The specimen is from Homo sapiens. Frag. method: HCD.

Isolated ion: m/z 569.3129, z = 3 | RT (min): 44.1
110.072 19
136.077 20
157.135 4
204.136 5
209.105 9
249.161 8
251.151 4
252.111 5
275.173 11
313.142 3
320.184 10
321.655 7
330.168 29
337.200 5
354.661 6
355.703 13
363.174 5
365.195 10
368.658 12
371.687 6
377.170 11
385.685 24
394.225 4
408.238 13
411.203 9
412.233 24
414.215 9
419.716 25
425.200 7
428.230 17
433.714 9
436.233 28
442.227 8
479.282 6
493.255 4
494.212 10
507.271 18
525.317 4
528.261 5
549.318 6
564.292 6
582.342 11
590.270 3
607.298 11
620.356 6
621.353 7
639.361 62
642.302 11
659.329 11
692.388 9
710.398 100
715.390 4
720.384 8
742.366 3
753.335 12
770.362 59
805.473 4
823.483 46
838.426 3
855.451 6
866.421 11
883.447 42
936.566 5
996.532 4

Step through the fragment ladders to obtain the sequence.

The neutral mass is 1704.917 Da for the 3+ precursor at m/z 569.3129.

Series: y; read from: C-terminus; start: water plus a proton (19.018):
y2 204.136: +185.118 = a gap that could be G + K
y3 275.173: +71.037 = A
y4 412.233: +137.060 = H
y5 525.317: +113.084 = L/I
y6 582.342: +57.025 = G
y7 639.361: +57.019 = G
y8 710.398: +71.037 = A
y9 823.483: +113.085 = L/I
y10 936.566: +113.083 = L/I
Step from the final y ion to the whole peptide (MH+): 769.36 = a gap that this step does not resolve

b ions read from the N-terminal end; the starting point is a proton (1.007):
b ion 414.215: +413.208 = a gap that this step does not resolve
b ion 528.261: +114.046 = N
b ion 642.302: +114.041 = N
b ion 770.362: +128.060 = Q
b ion 883.447: +113.085 = L/I
b ion 996.532: +113.085 = L/I

What the steps support is [413.208 Da]NNQLLAGGLHA[185.118 Da]; they leave the rest open. Each L may be isoleucine.

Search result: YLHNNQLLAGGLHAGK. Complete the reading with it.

413.208 Da is YLH, whose residues add up to 413.206.
185.118 Da is GK, whose residues add up to 185.116.
Peptide mass: 1704.906 Da (calculated).

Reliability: 99%
Peaks accounted for:
m/z 110.07: imm H
m/z 136.08: imm Y
m/z 204.14: y2
m/z 209.11: HA internal
m/z 249.16: a2
m/z 251.15: LH internal
m/z 252.11: HN internal
m/z 275.17: y3
m/z 313.14: b5-NH3++
m/z 320.18: y7++
m/z 321.66: b5++
m/z 355.70: y8++
m/z 365.20: LHN internal
m/z 377.17: b6-NH3++
m/z 385.69: b6++
m/z 394.23: y4-H2O
m/z 412.23: y4
m/z 414.22: b3
m/z 433.71: b7-NH3++
m/z 442.23: b7++
m/z 494.21: HNNQ internal
m/z 525.32: y5
m/z 528.26: b4
m/z 582.34: y6
m/z 639.36: y7
m/z 642.30: b5
m/z 710.40: y8
m/z 715.39: y14++
m/z 742.37: a6
m/z 753.34: b6-NH3
m/z 770.36: b6
m/z 823.48: y9
m/z 855.45: a7
m/z 866.42: b7-NH3
m/z 883.45: b7
m/z 936.57: y10
m/z 996.53: b8